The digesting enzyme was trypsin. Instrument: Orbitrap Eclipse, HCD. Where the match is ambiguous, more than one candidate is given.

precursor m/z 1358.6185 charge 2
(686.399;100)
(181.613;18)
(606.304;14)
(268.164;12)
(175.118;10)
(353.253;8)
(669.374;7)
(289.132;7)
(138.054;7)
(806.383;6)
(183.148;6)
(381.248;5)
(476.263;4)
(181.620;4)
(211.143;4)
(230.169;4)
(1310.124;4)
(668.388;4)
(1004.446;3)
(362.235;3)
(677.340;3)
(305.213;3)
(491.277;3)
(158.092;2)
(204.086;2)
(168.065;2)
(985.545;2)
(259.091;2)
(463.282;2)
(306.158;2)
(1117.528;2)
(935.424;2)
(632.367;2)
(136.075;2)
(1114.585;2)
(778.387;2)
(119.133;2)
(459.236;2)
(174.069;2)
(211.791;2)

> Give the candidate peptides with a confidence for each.
[TMTpro]-GEDAEES[Phospho]LEEEEALDPLGIMR - very high

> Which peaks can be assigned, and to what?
[(158.092, "y1-NH3"), (175.118, "y1"), (183.148, "PL-CO internal"), (211.143, "PL internal"), (259.091, "EE internal"), (268.164, "PLG internal"), (289.132, "y2-NH3"), (305.213, "intact tag"), (306.158, "y2"), (362.235, "b1"), (381.248, "PLGI internal"), (459.236, "y4-NH3"), (463.282, "a2"), (476.263, "y4"), (491.277, "b2"), (606.304, "b3"), (669.374, "y6-NH3"), (677.340, "b4"), (686.399, "y6"), (778.387, "a5"), (806.383, "b5"), (935.424, "b6"), (985.545, "y9"), (1004.446, "b7-H3PO4"), (1114.585, "y10"), (1117.528, "b8-H3PO4")]

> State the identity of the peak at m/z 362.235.
m/z 362.235, ion b1, the first residue (G), charge 1+.

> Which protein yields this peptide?
HCLS1-binding protein 3 (HS1BP3, Q53T59), residues 188 to 208.

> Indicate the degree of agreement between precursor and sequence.
Error +2.4 ppm vs. calculated m/z 1358.6152.

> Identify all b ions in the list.
b1, b2, b3, b4, b5 and b6.